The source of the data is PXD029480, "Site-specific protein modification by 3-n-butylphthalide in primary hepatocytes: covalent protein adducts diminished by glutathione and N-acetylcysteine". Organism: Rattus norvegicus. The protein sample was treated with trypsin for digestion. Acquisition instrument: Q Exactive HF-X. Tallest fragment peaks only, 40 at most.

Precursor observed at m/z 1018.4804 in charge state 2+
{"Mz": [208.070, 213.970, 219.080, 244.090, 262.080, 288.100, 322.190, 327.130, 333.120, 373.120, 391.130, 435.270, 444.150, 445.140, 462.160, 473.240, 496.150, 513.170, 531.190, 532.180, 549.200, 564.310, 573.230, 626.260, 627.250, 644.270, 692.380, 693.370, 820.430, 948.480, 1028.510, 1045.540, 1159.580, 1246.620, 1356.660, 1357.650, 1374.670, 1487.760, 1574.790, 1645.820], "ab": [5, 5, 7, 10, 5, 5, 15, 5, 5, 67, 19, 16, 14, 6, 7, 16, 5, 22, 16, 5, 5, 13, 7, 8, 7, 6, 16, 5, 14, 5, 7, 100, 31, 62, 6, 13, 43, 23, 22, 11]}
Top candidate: ENM[+15.9949]ASLQSNPQQQELFR
Assignment confidence: 99%
Mods: oxidation on M3
Elemental formula: C84H134N26O31S
Theoretical neutral mass: 2034.9429 Da
Precursor error: +1.6 ppm
Explained intensity: 86%
Backbone bonds with an ion: 14 of 16
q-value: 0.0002
Protein: Very long-chain specific acyl-CoA dehydrogenase, mitochondrial (Acadvl, P45953)
Location: 616-632
Protein's organism: Rattus norvegicus
Stretches of unproven order: E1-N2, F16-R17
Peak identities:
  322.190 y2
  435.270 y3
  564.310 y4
  692.380 y5
  820.430 y6
  948.480 y7
  1045.540 y8
  1159.580 y9
  1246.620 y10
  1374.670 y11
  1487.760 y12
  1574.790 y13
  1645.820 y14
  244.090 b2
  391.130 b3
  462.160 b4
  549.200 b5
  1028.510 y8-NH3
  1356.660 y11-H2O
  1357.650 y11-NH3
  327.130 b3-CH4SO
  373.120 b3-H2O
  444.150 b4-H2O
  445.140 b4-NH3
  531.190 b5-H2O
  532.180 b5-NH3
  644.270 b6-H2O
  219.080 internal-M[+15.9949]A
  333.120 internal-NM[+15.9949]A